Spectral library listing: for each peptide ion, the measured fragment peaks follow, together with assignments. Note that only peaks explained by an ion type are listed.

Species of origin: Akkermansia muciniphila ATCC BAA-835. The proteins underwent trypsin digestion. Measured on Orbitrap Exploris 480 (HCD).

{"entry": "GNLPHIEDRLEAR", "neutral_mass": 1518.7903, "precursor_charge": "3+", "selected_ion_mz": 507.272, "mz_values": [618.328, 412.555, 172.072, 569.801, 380.205, 501.273, 175.119, 110.071, 246.156, 501.593, 609.819, 674.874, 155.044, 444.726, 322.694, 561.281], "intensity_values": [1.000, 0.353, 0.295, 0.277, 0.203, 0.199, 0.166, 0.134, 0.123, 0.096, 0.071, 0.066, 0.049, 0.043, 0.039, 0.036], "ion": ["y10 2+", "y10 3+", "b2", "y9 2+", "y6 2+", "y8 2+", "y1", "immonium H", "y2", "prec-NH3 3+", "y10-NH3 2+", "y11 2+", "b2-NH3", "y7 2+", "y5 2+", "y9-NH3 2+"]}
Conf.: very strong, 99%

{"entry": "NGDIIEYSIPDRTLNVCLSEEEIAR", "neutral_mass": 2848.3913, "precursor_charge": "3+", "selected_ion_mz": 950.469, "mz_values": [1169.071, 922.963, 1225.618, 1104.559, 287.098, 1023.022, 400.182, 172.072, 979.504, 946.476, 816.918, 175.119, 1049.493, 372.189, 1282.171, 833.410, 1160.076, 513.270], "intensity_values": [1.000, 0.689, 0.659, 0.598, 0.538, 0.423, 0.360, 0.290, 0.209, 0.199, 0.176, 0.124, 0.121, 0.120, 0.118, 0.110, 0.109, 0.092], "ion": ["y20 2+", "y16 2+", "y21 2+", "y19 2+", "b3", "y18 2+", "b4", "b2", "y17 2+", "y8", "y14 2+", "y1", "y9", "a4", "y22 2+", "y7", "y20-H2O 2+", "b5"]}
Conf.: very strong, 99%

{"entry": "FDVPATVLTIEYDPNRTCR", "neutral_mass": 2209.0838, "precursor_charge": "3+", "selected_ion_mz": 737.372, "mz_values": [924.971, 263.103, 746.373, 840.920, 876.448, 740.864, 120.081, 684.320, 373.690, 175.119, 616.982, 136.076, 235.108, 974.505, 1168.642, 916.461, 270.146], "intensity_values": [1.000, 0.293, 0.222, 0.217, 0.212, 0.185, 0.159, 0.146, 0.139, 0.114, 0.114, 0.103, 0.084, 0.079, 0.070, 0.059, 0.057], "ion": ["y16 2+", "b2", "y6", "y14 2+", "y15 2+", "y12 2+", "immonium F", "y11 2+", "y6 2+", "y1", "y16 3+", "immonium Y", "a2", "y17 2+", "b11-H2O", "b16 2+", "internal PAT"]}
Conf.: very strong, 99%